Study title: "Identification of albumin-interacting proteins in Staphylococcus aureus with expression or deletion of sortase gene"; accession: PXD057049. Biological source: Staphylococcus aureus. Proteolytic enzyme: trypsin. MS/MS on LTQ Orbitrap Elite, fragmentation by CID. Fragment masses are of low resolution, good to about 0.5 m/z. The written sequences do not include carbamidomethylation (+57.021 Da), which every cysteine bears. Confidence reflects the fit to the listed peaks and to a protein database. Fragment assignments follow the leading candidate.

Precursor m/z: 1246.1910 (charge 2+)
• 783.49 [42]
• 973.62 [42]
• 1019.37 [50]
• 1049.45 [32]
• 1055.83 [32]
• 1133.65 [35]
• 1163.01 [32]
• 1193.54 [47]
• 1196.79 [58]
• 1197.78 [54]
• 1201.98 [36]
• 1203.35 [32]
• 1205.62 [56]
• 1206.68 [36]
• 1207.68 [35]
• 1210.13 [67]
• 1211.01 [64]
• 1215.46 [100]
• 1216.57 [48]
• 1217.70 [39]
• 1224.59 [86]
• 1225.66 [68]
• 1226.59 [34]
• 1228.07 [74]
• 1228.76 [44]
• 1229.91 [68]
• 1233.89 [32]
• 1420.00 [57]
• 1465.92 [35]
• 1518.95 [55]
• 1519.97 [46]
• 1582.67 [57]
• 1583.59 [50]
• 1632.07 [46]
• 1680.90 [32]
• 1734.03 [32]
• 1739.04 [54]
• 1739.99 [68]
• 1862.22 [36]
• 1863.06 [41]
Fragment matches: 973.62 = y9, 1739.04 = y16, 1019.37 = y19^2+ +IGQ, 1233.89 = b11, 1420.00 = b13 +GE, 1518.95 = b14 +V, 1632.07 = b15 +L, 1862.22 = b17 +TE, 1519.97 = b14 13C, 1739.99 = y16 13C, 1863.06 = b17 13C
Best hit: IIVEIGQPVQRGEVLTEGSIEPK (90%)
Modified residues: none | Formula: C110H187N29O36 | Bond coverage: 7 of 22 | Residues the ladder does not order: I1-E4, I5-Q7, P8-R11, G12-E13, T16-E17, G18-K23